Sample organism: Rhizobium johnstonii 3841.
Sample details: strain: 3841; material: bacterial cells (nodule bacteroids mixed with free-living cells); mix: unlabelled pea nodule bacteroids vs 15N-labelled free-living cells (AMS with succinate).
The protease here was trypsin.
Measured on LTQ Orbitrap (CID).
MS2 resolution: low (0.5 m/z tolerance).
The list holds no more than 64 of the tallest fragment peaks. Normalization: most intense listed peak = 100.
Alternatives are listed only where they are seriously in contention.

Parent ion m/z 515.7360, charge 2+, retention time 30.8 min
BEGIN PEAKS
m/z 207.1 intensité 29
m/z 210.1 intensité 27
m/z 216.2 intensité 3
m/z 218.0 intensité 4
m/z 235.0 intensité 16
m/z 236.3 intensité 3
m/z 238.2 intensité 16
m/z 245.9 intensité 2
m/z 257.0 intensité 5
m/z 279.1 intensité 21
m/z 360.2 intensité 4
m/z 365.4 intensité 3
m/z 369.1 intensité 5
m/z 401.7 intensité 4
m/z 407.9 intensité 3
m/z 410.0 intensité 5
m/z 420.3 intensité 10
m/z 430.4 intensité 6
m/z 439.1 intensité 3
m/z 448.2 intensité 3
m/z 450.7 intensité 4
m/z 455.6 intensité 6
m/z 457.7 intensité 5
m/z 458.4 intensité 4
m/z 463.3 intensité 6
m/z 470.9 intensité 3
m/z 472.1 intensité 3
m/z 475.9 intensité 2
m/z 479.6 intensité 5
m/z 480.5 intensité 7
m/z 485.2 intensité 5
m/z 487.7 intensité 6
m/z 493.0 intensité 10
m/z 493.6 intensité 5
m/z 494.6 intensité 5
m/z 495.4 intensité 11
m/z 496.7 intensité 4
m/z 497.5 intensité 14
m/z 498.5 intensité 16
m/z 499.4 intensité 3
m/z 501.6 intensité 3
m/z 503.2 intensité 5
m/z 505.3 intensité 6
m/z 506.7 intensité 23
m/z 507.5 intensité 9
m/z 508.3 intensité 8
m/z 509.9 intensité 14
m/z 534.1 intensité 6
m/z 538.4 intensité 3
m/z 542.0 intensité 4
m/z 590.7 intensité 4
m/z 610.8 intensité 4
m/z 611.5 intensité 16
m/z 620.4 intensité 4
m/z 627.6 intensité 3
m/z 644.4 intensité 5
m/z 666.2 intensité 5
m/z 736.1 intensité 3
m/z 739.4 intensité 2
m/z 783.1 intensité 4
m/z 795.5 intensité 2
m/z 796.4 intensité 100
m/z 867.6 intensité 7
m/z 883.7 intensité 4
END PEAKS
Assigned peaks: y3 at 365.4 | y4 at 480.5 | y5 at 611.5 | y6 at 739.4 | y7 at 796.4 | b2 at 235.0 | b4 at 420.3 | b6 at 666.2 | y4-17 at 463.3 | b7-18 at 795.5 | a2 at 207.1 | precursor-18(2+) at 506.7
Best match: YAGQMDFAK - 99%
PTMs: none
Molecular formula: C46H67N11O14S
Calculated mass: 1029.4590 Da
Share of listed intensity explained: 41%
Backbone bonds with an ion: 5 of 8
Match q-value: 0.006
From protein: GatB/Yqey family protein (RL3410, Q1MDS9)
Species: Rhizobium johnstonii
Observed mass: 1029.457 Da